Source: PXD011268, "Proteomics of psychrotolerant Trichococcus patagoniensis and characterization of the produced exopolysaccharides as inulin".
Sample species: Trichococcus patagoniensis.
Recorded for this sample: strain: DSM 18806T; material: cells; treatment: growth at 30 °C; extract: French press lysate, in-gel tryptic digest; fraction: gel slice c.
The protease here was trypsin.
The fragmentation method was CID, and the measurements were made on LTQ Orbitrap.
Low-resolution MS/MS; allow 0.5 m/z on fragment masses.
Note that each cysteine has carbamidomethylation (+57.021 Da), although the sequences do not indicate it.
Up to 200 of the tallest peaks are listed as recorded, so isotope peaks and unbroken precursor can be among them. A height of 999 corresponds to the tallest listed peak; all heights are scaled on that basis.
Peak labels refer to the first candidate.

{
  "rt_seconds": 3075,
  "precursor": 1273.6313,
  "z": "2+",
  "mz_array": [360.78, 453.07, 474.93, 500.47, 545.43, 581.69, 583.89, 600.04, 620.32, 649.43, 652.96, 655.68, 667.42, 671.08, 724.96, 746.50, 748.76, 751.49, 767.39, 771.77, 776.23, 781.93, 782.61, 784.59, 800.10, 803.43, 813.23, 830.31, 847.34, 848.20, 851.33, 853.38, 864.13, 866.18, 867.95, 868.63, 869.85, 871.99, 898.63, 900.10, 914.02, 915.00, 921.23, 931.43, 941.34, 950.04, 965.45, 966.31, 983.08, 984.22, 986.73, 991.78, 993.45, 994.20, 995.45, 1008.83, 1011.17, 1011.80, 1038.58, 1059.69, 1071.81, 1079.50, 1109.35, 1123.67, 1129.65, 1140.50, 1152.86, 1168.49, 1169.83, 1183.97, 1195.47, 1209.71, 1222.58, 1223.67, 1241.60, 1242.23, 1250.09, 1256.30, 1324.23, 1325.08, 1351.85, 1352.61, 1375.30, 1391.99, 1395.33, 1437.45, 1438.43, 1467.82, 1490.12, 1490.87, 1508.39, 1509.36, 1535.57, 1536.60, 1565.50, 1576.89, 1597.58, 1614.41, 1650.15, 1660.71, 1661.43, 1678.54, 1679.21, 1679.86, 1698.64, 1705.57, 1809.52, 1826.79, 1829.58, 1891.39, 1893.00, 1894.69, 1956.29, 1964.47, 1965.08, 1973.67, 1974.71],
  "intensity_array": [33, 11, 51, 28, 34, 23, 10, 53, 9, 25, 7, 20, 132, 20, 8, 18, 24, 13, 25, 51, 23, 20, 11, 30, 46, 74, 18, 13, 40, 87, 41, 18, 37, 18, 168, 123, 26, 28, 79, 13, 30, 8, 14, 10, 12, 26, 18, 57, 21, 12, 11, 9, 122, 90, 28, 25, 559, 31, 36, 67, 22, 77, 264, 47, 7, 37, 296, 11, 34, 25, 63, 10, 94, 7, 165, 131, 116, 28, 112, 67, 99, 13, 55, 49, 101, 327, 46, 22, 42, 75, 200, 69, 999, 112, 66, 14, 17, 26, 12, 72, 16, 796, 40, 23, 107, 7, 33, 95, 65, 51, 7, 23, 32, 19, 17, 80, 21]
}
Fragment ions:
y(7)+ 867.95
y(10)+ +AGI 1109.35
y(11)+ +I 1222.58
y(14)+ +PSE 1535.57
y(15)+ +Y 1698.64
y(16)+ +Q 1826.79
y(17)+ +M[Oxidation] 1973.67
y(19)++ +LA 1079.50
y(20)++ +F 1152.86
b(8)+ 848.20
b(9)+ +Y 1011.17
b(11)+ +PS 1195.47
b(12)+ +E 1324.23
b(13)+ +I 1437.45
b(14)+ +A 1508.39
b(15)+ +G 1565.50
b(16)+ +I 1678.54
b(9)-H2O+ 993.45
b(9)-NH3+ 994.20
b(16)-H2O+ 1660.71
y(11)+ iso1 1223.67
b(12)+ iso1 1325.08
b(14)+ iso1 1509.36
y(14)+ iso1 1536.60
y(17)+ iso1 1974.71
Possible peptides:
1) AGLFLAM[Oxidation]QYPSEIAGITNAEFMR 99%
Chemical formula: C114H176N28O34S2
Mass error: +5.3 ppm
Backbone bonds with an ion: 12 of 22
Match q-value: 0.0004
Neutral mass: 2545.248 Da
Residues the ladder does not order: A1-L3, L5-A6, P10-S11, T17-R23